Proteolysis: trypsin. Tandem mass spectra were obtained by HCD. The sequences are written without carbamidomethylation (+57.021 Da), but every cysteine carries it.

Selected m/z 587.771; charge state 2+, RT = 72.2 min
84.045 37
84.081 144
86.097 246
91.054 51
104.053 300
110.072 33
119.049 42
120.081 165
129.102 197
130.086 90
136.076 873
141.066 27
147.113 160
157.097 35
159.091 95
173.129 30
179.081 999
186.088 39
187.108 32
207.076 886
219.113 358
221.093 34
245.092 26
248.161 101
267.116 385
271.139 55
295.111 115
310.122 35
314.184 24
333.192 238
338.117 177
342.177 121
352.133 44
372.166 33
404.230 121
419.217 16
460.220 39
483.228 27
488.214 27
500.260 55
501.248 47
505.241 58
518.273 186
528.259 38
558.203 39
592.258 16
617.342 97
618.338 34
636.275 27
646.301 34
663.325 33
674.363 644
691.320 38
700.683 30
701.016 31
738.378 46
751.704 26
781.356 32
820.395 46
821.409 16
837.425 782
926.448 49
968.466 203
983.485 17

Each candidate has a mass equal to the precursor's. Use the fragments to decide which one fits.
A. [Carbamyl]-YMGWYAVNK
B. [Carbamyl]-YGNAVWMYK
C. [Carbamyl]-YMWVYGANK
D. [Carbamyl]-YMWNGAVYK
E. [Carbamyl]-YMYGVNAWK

E = [Carbamyl]-YMYGVNAWK. Matched b and y fragment ions: 6 for A, 3 for B, 6 for C, 6 for D and 12 for E.

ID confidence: 99%
Peak assignments:
  84.081 imm K-NH3
  104.053 imm M
  129.102 y1-H2O
  130.086 y1-NH3
  136.076 imm Y
  147.113 y1
  157.097 int GV
  159.091 imm W
  179.081 a1
  186.088 int NA
  207.076 b1
  221.093 int YG
  267.116 int MY-CO
  271.139 int GVN
  295.111 int MY
  310.122 a2
  333.192 y2
  338.117 b2
  342.177 int GVNA
  352.133 int MYG
  372.166 int NAW
  404.230 y3
  419.217 y7^2+
  500.260 y4-H2O
  501.248 y4-NH3
  518.273 y4
  558.203 b4
  617.342 y5
  674.363 y6
  820.395 y7-NH3
  837.425 y7
  968.466 y8